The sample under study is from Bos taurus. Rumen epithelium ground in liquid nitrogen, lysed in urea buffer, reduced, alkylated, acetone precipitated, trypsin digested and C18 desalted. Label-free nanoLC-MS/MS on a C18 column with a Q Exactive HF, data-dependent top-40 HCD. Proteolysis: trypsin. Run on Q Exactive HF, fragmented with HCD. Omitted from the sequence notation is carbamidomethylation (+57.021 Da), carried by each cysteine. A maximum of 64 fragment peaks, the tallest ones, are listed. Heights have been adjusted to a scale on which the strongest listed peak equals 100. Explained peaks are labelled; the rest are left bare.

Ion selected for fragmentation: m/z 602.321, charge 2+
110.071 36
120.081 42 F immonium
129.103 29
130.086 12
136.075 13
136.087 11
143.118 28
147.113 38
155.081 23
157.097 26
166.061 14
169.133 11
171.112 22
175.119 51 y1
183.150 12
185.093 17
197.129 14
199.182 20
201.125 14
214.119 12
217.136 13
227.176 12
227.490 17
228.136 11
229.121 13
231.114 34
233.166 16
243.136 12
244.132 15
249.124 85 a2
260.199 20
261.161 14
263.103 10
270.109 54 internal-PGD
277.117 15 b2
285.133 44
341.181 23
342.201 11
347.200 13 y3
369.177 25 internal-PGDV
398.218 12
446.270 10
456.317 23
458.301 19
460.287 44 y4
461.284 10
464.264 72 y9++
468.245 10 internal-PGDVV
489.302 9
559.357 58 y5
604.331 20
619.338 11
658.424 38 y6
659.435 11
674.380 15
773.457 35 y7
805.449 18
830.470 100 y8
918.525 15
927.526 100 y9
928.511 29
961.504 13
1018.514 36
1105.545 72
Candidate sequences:
1) EFPGDVVLTAR | 99%
PTMs: none; Elemental formula: C54H86N14O17; Calculated monoisotopic mass: 1202.6295 Da; Explained intensity: 44%; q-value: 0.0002; Source protein: Carbonyl reductase (NADPH) (CBR3, Q0VC97); Taxon: Bos taurus; Stretches of unproven order: E1-F2, T9-A10